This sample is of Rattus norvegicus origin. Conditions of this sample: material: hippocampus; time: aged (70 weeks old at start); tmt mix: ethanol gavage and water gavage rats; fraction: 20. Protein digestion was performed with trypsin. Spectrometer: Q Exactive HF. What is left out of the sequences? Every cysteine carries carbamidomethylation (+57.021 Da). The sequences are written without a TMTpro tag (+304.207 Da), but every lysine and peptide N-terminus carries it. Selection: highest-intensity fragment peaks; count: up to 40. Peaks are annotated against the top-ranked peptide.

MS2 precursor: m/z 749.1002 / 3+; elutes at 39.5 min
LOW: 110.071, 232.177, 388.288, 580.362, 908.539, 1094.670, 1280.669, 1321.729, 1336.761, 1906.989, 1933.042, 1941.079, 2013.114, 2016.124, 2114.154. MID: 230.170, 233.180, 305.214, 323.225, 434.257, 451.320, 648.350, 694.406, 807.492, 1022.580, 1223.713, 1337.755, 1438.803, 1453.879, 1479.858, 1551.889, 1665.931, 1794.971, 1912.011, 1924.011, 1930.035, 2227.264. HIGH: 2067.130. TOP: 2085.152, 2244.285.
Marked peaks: whole tag (305.214), b1 (434.257), y1 (451.320), y2 (580.362), y3 (694.406), y4 (807.492), y5 (908.539), y6 (1022.580), b4 (1094.670), b5 (1223.713), y8 (1280.669), b6 (1337.755), b7 (1438.803), b8 (1551.889), b9 (1665.931), b10 (1794.971)
Proposed peptide: EVKEENTLNEK - almost certain
Calculated mass: 2244.2783 Da
Precursor mass error: +0.2 ppm
Matched intensity: 24%
Bonds covered: 9 of 10
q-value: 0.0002
Neutral mass: 2244.279 Da